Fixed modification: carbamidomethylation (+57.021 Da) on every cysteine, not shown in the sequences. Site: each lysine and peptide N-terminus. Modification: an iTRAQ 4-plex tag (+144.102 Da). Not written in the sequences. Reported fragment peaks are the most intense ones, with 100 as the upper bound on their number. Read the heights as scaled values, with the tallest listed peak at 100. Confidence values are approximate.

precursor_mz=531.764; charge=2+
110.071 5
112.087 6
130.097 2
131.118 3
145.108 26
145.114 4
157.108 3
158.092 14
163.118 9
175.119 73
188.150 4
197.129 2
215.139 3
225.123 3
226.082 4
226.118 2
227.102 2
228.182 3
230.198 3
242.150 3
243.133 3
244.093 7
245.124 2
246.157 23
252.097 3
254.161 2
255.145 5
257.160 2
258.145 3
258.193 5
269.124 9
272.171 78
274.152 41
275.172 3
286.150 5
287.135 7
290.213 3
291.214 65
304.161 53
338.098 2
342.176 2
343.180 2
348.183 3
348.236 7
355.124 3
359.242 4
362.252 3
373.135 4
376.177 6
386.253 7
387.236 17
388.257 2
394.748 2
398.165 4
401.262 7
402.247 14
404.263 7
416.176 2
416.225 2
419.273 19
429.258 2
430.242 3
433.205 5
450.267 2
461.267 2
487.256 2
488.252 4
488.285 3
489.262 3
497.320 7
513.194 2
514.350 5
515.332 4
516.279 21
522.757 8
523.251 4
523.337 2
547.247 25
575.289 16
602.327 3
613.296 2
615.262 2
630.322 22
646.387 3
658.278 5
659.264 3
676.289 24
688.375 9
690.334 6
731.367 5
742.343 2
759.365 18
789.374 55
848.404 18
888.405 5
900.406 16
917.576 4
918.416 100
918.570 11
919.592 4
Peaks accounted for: 175.119 -> y1 +R, 304.161 -> y2 +E, 433.205 -> y3 +E, 547.247 -> y4 +N, 676.289 -> y5 +E, 789.374 -> y6 +I, 274.152 -> b1 +E, 387.236 -> b2 +I, 516.279 -> b3 +E, 630.322 -> b4 +N, 759.365 -> b5 +E, 888.405 -> b6 +E, 157.108 -> y1-H2O, 158.092 -> y1-NH3, 286.150 -> y2-H2O, 287.135 -> y2-NH3, 416.176 -> y3-NH3, 658.278 -> y5-H2O, 659.264 -> y5-NH3, 613.296 -> b4-NH3, 742.343 -> b5-NH3, 246.157 -> a1, 359.242 -> a2, 488.285 -> a3, 602.327 -> a4, 731.367 -> a5, 522.757 -> parent-H2O(2+), 523.251 -> parent-NH3(2+), 215.139 -> IE-CO internal, 225.123 -> IE-H2O internal, 226.082 -> EN-H2O internal, 243.133 -> IE internal, 244.093 -> EN internal, 355.124 -> ENE-H2O internal, 373.135 -> ENE internal, 112.087 -> immonium R-NH3, 145.108 -> tag ion
Proposed sequence: EIENEER
P(correct): 0.99
Modified residues: only the fixed ones
Monoisotopic mass: 1061.5111 Da
Matched intensity: 49%
Cleavages seen: 6 of 6
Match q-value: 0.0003
From protein: Glutamine synthetase (Glul, A0ABJ3FL53)
Position in protein: 95-101
Species: Mus musculus
Observed mass: 1061.513 Da
Order taken from the database: none

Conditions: Species of origin: Mus musculus. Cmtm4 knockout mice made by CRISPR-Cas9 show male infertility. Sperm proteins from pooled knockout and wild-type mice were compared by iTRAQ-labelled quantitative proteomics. Sample conditions: material: sperm; itraq mix: Cmtm4 knockout and wild type. Cleavage enzyme: trypsin. Instrument = Q Exactive.